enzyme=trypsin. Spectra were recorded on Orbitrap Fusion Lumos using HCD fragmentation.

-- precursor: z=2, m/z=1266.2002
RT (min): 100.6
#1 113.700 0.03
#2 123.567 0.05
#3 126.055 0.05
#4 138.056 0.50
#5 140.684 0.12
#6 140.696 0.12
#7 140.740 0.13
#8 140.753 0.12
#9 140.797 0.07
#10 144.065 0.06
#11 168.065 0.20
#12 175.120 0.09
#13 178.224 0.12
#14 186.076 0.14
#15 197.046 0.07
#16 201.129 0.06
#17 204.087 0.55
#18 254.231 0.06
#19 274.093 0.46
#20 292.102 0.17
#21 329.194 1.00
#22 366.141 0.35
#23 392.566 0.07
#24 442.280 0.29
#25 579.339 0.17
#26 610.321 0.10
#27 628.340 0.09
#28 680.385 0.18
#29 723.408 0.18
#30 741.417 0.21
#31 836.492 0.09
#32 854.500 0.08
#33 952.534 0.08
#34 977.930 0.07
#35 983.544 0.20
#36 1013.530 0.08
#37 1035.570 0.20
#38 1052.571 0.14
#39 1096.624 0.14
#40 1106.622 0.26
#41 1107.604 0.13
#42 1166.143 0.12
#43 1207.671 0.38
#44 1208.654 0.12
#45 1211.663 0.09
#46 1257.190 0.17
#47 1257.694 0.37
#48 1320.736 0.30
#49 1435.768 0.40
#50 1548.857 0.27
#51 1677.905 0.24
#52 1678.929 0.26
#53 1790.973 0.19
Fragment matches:
- y1 +R, 175.120
- y3 +PG, 329.194
- y4 +L, 442.280
- y5 +H, 579.339
- y6 +T, 680.385
- y9 +NQL, 1035.570
- y10 +A, 1106.622
- y11 +T, 1207.671
- y12 +L, 1320.736
- y13 +D, 1435.768
- y14 +L, 1548.857
- y15 +E, 1677.905
- y16 +L, 1790.973
- y17^2 +L, 952.534
- y19^2 +AE, 1052.571
- y22^2 +GGL, 1166.143
- b7, 628.340
- b8 +L, 741.417
- b9 +L, 854.500
- b10 +E, 983.544
- b11 +L, 1096.624
- b12 +D, 1211.663
- b7-H2O, 610.321
- b8-H2O, 723.408
- b9-H2O, 836.492
- prec-H2O^2, 1257.190
- prec-NH3^2, 1257.694
Top hit: SLGGLAELLELDLTANQLTHLPGR
Match probability: 99%
Modified residues: none | Chemical formula: C111H187N31O36 | Calculated monoisotopic mass: 2530.3755 Da | Precursor error: +4.1 ppm | Share of listed intensity explained: 59% | Backbone bonds with an ion: 16 of 23 | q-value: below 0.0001 | Observed mass: 2530.386 Da